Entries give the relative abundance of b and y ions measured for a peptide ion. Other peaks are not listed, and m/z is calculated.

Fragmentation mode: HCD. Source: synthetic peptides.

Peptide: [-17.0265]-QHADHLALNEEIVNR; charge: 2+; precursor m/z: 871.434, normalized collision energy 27
m/z 175.1190: 9 (y1)
m/z 249.0982: 10 (b2)
m/z 289.1619: 11 (y2)
m/z 320.1353: 7 (b3)
m/z 388.2303: 13 (y3)
m/z 435.1623: 29 (b4)
m/z 501.3144: 12 (y4)
m/z 556.7596: 1 (b10++)
m/z 572.2212: 65 (b5)
m/z 621.2809: 4 (b11++)
m/z 630.3569: 12 (y5)
m/z 654.3569: 21 (y11++)
m/z 685.3052: 59 (b6)
m/z 711.8704: 11 (y12++)
m/z 747.3890: 15 (y13++)
m/z 756.3423: 42 (b7)
m/z 759.3995: 12 (y6)
m/z 869.4265: 23 (b8)
m/z 873.4424: 42 (y7)
m/z 983.4694: 7 (b9)
m/z 986.5266: 41 (y8)
m/z 1057.5636: 100 (y9)
m/z 1112.5120: 7 (b10)
m/z 1170.6477: 47 (y10)
m/z 1241.5546: 10 (b11)
m/z 1307.7067: 21 (y11)
m/z 1354.6385: 7 (b12)
m/z 1422.7335: 5 (y12)
m/z 1453.7070: 5 (b13)
m/z 1493.7706: 1 (y13)
m/z 1567.7500: 3 (b14)

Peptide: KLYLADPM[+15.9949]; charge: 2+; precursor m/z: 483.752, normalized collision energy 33
m/z 166.0532: 27 (y1)
m/z 242.1863: 4 (b2)
m/z 263.1060: 100 (y2)
m/z 378.1329: 8 (y3)
m/z 405.2496: 7 (b3)
m/z 518.3337: 7 (b4)
m/z 589.3708: 8 (b5)
m/z 704.3978: 28 (b6)

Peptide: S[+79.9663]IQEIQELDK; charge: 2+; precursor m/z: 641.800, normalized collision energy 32
m/z 147.1128: 15 (y1)
m/z 262.1397: 28 (y2)
m/z 281.0897: 2 (b2)
m/z 373.2082: 4 (y6++)
m/z 375.2238: 21 (y3)
m/z 409.1483: 5 (b3)
m/z 501.7588: 11 (y8++)
m/z 504.2664: 30 (y4)
m/z 538.1909: 4 (b4)
m/z 632.3250: 46 (y5)
m/z 745.4091: 54 (y6)
m/z 874.4517: 100 (y7)
m/z 1002.5102: 52 (y8)
m/z 1115.5942: 5 (y9)

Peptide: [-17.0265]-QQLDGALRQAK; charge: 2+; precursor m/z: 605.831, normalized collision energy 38
m/z 147.1128: 49 (y1)
m/z 218.1499: 14 (y2)
m/z 240.0979: 98 (b2)
m/z 308.2005: 3 (y5++)
m/z 343.7190: 2 (y6++)
m/z 346.2085: 7 (y3)
m/z 353.1819: 26 (b3)
m/z 372.2298: 46 (y7++)
m/z 429.7432: 12 (y8++)
m/z 468.2089: 12 (b4)
m/z 486.2853: 11 (y9++)
m/z 502.3096: 26 (y4)
m/z 525.2303: 16 (b5)
m/z 596.2675: 7 (b6)
m/z 615.3937: 41 (y5)
m/z 686.4308: 19 (y6)
m/z 743.4523: 100 (y7)
m/z 858.4792: 86 (y8)
m/z 865.4526: 17 (b8)
m/z 971.5632: 24 (y9)
m/z 993.5112: 10 (b9)
m/z 1064.5483: 8 (b10)

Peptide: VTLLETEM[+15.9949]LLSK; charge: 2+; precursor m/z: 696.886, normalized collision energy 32
m/z 147.1128: 17 (y1)
m/z 201.1234: 58 (b2)
m/z 234.1448: 36 (y2)
m/z 314.2074: 21 (b3)
m/z 347.2289: 17 (y3)
m/z 427.2915: 8 (b4)
m/z 460.3130: 12 (y4)
m/z 540.2863: 8 (y9++)
m/z 556.3341: 3 (b5)
m/z 596.8283: 3 (y10++)
m/z 607.3484: 13 (y5)
m/z 657.3818: 1 (b6)
m/z 736.3909: 18 (y6)
m/z 837.4387: 65 (y7)
m/z 933.4598: 4 (b8)
m/z 966.4812: 100 (y8)
m/z 1046.5438: 3 (b9)
m/z 1079.5653: 70 (y9)
m/z 1192.6494: 29 (y10)
m/z 1293.6970: 5 (y11)

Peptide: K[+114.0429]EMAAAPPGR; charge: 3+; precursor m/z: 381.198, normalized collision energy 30
m/z 165.1002: 2 (y3++)
m/z 175.1190: 14 (y1)
m/z 213.6266: 46 (y4++)
m/z 232.1404: 4 (y2)
m/z 329.1932: 85 (y3)
m/z 372.1878: 11 (b2)
m/z 426.2459: 100 (y4)
m/z 497.2831: 16 (y5)
m/z 503.2282: 12 (b3)
m/z 568.3202: 12 (y6)
m/z 574.2654: 22 (b4)
m/z 639.3573: 5 (y7)
m/z 645.3025: 34 (b5)
m/z 716.3396: 9 (b6)

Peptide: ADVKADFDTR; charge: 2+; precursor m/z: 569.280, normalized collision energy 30
m/z 175.1190: 14 (y1)
m/z 187.0713: 5 (b2)
m/z 276.1666: 100 (y2)
m/z 286.1397: 3 (b3)
m/z 391.1936: 2 (y3)
m/z 414.2347: 6 (b4)
m/z 426.7141: 34 (y7++)
m/z 476.2484: 50 (y8++)
m/z 485.2718: 9 (b5)
m/z 533.7618: 9 (y9++)
m/z 538.2620: 16 (y4)
m/z 600.2988: 6 (b6)
m/z 653.2889: 20 (y5)
m/z 724.3260: 83 (y6)
m/z 747.3672: 3 (b7)
m/z 852.4210: 25 (y7)
m/z 862.3941: 19 (b8)
m/z 951.4894: 10 (y8)